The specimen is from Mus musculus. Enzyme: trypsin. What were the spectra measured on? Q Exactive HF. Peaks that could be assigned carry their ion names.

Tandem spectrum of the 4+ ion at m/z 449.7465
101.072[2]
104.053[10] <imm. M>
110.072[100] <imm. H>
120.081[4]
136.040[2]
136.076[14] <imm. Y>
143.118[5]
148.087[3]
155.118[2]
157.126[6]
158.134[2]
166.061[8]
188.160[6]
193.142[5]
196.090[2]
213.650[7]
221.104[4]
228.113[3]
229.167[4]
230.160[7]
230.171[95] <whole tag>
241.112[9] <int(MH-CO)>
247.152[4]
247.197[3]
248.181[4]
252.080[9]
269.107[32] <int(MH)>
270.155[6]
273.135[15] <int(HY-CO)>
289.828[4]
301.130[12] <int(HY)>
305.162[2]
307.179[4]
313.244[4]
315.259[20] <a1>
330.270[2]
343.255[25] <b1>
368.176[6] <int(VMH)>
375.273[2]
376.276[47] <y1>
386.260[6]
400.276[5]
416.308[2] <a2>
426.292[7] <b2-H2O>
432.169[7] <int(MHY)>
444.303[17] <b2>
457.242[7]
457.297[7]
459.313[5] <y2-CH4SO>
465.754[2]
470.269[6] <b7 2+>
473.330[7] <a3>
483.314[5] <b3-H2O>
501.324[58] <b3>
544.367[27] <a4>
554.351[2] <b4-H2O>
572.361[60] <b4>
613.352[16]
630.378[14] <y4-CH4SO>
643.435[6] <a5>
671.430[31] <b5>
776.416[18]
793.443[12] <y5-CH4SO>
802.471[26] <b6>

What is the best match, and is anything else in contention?
  [+229.1629]-LTGAVMHYGNM[+15.9949]K[+229.1629] | secure